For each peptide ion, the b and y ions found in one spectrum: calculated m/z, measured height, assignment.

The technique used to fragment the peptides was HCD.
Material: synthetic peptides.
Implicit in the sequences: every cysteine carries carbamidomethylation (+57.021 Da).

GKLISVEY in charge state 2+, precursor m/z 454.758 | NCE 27
182.0812 100 y1
186.1237 15 b2
299.2078 16 b3
311.1237 26 y2
410.1922 2 y3
412.2918 42 b4
497.2242 6 y4
499.3239 9 b5
598.3923 27 b6
727.4349 30 b7

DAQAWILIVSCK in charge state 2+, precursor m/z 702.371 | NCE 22
147.1128 6 y1
187.0713 12 b2
307.1435 11 y2
315.1299 48 b3
386.1670 69 b4
394.1755 65 y3
493.2439 48 y4
545.3099 1 y9^2+
572.2463 41 b5
606.3279 47 y5
609.3392 35 y10^2+
685.3304 36 b6
719.4120 69 y6
798.4145 34 b7
832.4961 84 y7
911.4985 26 b8
1010.5670 28 b9
1018.5754 100 y8
1089.6125 74 y9
1097.5990 6 b10
1217.6711 7 y10

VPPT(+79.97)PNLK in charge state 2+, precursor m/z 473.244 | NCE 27
147.1128 5 y1
197.1284 15 b2
260.1969 5 y2
375.1833 6 y6^2+
423.7097 100 y7^2+
471.2926 12 y4
749.3593 37 y6
799.3750 1 b7
846.4121 6 y7

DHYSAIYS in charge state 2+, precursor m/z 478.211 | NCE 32
106.0499 46 y1
253.0931 81 b2
269.1132 44 y2
416.1565 61 b3
503.1885 29 b4
574.2256 100 b5
687.3097 67 b6
850.3730 4 b7

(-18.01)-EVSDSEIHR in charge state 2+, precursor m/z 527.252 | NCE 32
175.1190 71 y1
211.1077 24 b2
298.1397 20 b3
312.1779 100 y2
321.1719 41 y5^2+
378.6854 29 y6^2+
413.1667 17 b4
422.2014 77 y7^2+
425.2619 67 y3
471.7356 5 y8^2+
500.1987 18 b5
554.3045 43 y4
629.2413 12 b6
641.3365 76 y5
756.3635 38 y6
843.3955 47 y7
879.3843 11 b8

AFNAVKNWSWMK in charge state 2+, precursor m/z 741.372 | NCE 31
147.1128 49 y1
219.1128 31 b2
278.1533 54 y2
333.1557 71 b3
404.1928 71 b4
464.2326 20 y3
490.2446 6 y7^2+
503.2613 17 b5
551.2646 26 y4
575.2973 11 y9^2+
632.3188 49 y10^2+
705.8530 29 y11^2+
737.3439 26 y5
745.3992 11 b7
851.3868 60 y6
979.4818 100 y7
1018.5105 20 b9
1078.5503 66 y8
1149.5874 37 y9
1204.5898 9 b10
1263.6302 29 y10